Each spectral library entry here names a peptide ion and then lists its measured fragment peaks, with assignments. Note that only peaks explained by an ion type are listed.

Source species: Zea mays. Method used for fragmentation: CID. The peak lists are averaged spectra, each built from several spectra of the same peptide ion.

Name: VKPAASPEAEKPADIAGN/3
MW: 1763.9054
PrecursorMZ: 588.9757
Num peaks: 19
228.167 18 b2
244.084 39 y3-NH3
467.294 36 b5
489.230 24 y5
553.253 16 int PAASPE
554.318 62 b6
606.289 21 y12 2+
652.329 30 int PEAEKP
696.353 100 b14 2+
752.890 78 b15 2+
760.350 30 y16-H2O 2+
769.369 36 y16 2+
780.399 26 b8
788.419 23 b16 2+
788.913 38 b16 2+ iso1
816.925 71 b17 2+
817.415 47 b17 2+ iso1
914.447 22 y9
980.485 33 b10
Confidence: 99%